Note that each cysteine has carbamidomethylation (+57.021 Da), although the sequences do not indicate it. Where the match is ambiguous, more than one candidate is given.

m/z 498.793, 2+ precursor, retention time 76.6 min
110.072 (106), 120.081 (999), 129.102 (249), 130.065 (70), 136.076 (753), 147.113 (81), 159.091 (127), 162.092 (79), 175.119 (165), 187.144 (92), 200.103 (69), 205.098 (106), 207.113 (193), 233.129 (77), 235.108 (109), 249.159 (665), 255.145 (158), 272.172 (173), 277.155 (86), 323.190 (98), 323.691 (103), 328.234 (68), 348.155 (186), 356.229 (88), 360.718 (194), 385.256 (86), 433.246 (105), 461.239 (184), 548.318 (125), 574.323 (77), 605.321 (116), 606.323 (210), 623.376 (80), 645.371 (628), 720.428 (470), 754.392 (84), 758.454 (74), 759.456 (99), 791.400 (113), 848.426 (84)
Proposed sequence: YLPSYLLK (confident, 99%)
Calculated monoisotopic mass: 995.5692 Da
Matched intensity: 41%
Cleavages seen: 4 of 7
From protein: ER membrane protein complex subunit 1 (A0A0F7SGE8)
Residues: 1012-1019
Precursor neutral mass: 995.571 Da
Order taken from the database: Y1-L2, Y5-L7
Identified fragments:
mz,ion
129.102,y1-H2O
136.076,imm Y
147.113,y1
249.159,a2
277.155,b2
348.155,int. PSY
360.718,y6²⁺
433.246,a4
461.239,b4
574.323,int. PSYLL
623.376,y5
720.428,y6

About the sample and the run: The sample is from Phaffia rhodozyma. The study asks how the E3 ubiquitin ligase PTR1 regulates carotenoid, sterol and lipid metabolism in the astaxanthin-producing yeast Xanthophyllomyces dendrorhous. Ubiquitinated peptides from wild-type strain CBS 6938 cells were compared with those from a PTR1-disrupted mutant. Recorded for this sample: strain: CBS 6938; genotype: wild type; material: cells; time: 12 h culture; extract: K-ε-GG ubiquitin remnant peptide enrichment. The proteins underwent trypsin digestion. MS/MS on Q Exactive HF-X, fragmentation by HCD.